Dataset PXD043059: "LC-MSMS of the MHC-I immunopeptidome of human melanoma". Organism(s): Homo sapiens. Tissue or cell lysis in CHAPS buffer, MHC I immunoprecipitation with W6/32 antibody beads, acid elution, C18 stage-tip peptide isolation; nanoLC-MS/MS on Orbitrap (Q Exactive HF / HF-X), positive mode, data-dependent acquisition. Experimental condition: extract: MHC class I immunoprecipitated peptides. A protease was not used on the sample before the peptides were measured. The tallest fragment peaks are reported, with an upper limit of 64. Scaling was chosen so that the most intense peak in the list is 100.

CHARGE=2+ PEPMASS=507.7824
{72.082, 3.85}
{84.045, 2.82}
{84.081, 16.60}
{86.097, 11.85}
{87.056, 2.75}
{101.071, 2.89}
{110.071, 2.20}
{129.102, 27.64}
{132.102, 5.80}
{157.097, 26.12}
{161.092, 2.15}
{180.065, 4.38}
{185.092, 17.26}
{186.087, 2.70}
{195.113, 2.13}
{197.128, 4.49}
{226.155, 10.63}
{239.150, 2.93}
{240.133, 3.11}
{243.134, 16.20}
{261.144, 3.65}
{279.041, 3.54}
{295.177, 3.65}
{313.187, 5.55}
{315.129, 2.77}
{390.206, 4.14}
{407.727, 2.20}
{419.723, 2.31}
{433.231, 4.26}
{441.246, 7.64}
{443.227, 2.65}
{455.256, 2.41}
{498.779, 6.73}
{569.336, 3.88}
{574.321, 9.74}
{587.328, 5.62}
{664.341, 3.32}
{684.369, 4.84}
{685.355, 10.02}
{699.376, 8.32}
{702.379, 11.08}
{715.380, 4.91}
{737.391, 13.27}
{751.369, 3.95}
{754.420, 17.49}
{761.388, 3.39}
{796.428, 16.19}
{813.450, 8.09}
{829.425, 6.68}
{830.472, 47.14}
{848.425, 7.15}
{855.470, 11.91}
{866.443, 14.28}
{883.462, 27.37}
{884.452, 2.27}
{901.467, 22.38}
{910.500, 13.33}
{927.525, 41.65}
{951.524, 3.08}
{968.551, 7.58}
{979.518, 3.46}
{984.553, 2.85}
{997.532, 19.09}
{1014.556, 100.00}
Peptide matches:
1) SPKQKGQEI (secure)
Mods: none
Precursor error: -0.3 ppm
Bonds covered: 7 of 8
Source protein: Striatin-3 (STRN3, Q13033)
Position in protein: 229-237
Protein's organism: Homo sapiens
Precursor neutral mass: 1013.550 Da
Order not shown by the fragments: G6-Q7
Ions assigned: 132.102 [y1], 261.144 [y2], 574.321 [y5], 702.379 [y6], 830.472 [y7], 927.525 [y8], 185.092 [b2], 313.187 [b3], 441.246 [b4], 569.336 [b5], 754.420 [b7], 883.462 [b8], 243.134 [y2-H2O], 684.369 [y6-H2O], 685.355 [y6-NH3], 813.450 [y7-NH3], 910.500 [y8-NH3], 455.256 [y8-H2O++], 295.177 [b3-H2O], 737.391 [b7-NH3], 866.443 [b8-NH3], 433.231 [b8-H2O++], 157.097 [a2], 855.470 [a8], 498.779 [parent-H2O++], 1014.556 [parent], 186.087 [int(GQ)], 226.155 [int(PK)], 315.129 [int(GQE)], 443.227 [int(KGQE)], 84.045 [imm(E-H2O)], 84.081 [imm(K-NH3)], 86.097 [imm(L/I)], 101.071 [imm(Q)]